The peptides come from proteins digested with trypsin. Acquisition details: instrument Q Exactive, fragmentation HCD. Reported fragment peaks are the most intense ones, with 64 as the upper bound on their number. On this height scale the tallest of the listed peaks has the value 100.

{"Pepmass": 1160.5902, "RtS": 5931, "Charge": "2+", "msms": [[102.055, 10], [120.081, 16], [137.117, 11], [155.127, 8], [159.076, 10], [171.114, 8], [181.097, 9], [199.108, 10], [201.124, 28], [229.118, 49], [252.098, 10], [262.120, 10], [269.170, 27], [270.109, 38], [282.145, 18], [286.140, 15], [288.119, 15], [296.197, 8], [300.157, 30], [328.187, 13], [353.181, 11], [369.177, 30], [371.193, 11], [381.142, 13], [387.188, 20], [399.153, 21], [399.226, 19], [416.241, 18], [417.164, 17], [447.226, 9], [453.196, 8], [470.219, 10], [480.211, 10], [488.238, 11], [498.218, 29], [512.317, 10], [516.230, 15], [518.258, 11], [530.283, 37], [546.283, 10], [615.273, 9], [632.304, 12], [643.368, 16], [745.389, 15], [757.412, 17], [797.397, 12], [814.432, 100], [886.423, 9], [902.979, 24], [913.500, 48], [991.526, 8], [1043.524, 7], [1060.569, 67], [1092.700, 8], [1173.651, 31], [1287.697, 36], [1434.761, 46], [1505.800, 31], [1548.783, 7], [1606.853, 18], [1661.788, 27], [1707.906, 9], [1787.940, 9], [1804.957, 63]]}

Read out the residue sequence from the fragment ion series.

A neutral mass of 2319.166 Da follows from the precursor at m/z 1160.5902 with charge 2+.

From the C-terminus, the y series, with water plus one proton (19.018) as its origin:
y1 155.127: +136.109 = K(+8.01)
y2 269.170: +114.043 = N
y3 416.241: +147.071 = F
y4 530.283: +114.042 = N
y5 643.368: +113.085 = L/I
y6 757.412: +114.044 = N
y7 814.432: +57.020 = G
y8 913.500: +99.068 = V
y9 1060.569: +147.069 = F
y10 1173.651: +113.082 = L/I
y11 1287.697: +114.046 = N
y12 1434.761: +147.064 = F
y13 1505.800: +71.039 = A
y14 1606.853: +101.053 = T
y15 1707.906: +101.053 = T
y16 1804.957: +97.051 = P
From the last y ion up to MH+: 515.22 = an unresolved gap

b series, N-terminal residue first, counted from a proton (1.007):
b2 229.118: +228.111 = maybe D + L/I, or E + V, or M + P; order not shown
b3 286.140: +57.022 = G
b4 387.188: +101.048 = T
b5 516.230: +129.042 = E
b ion 886.423: +370.193 = an unresolved gap

The steps fix [228.111]GTEPTTAFNLFVGNLNFNK(+8.01), where a mass stands for residues that they leave open. L is written for L/I.

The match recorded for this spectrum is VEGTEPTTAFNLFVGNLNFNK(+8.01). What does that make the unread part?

228.111 Da is VE, whose residues add up to 228.111.
The peptide's calculated mass is 2319.163 Da.

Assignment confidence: 0.99
Identified fragments: y1 at 155.127, y2 at 269.170, y3 at 416.241, y4 at 530.283, y5 at 643.368, y6 at 757.412, y7 at 814.432, y8 at 913.500, y9 at 1060.569, y10 at 1173.651, y11 at 1287.697, y12 at 1434.761, y13 at 1505.800, y14 at 1606.853, y15 at 1707.906, y16 at 1804.957, y16^2 at 902.979, b2 at 229.118, b3 at 286.140, b4 at 387.188, b5 at 516.230, b9 at 886.423, y1-H2O at 137.117, y7-NH3 at 797.397, y16-NH3 at 1787.940, b4-H2O at 369.177, b5-H2O at 498.218, a2 at 201.124, a5 at 488.238, internal-GT at 159.076, internal-PT-CO at 171.114, internal-PT-H2O at 181.097, internal-PT at 199.108, internal-FN at 262.120, internal-EGT-H2O at 270.109, internal-PTT-H2O at 282.145, internal-EGT at 288.119, internal-PTT at 300.157, internal-PTTA at 371.193, internal-EGTE at 417.164, internal-PTTAF at 518.258, internal-PTTAFN at 632.304, immonium E at 102.055, immonium F at 120.081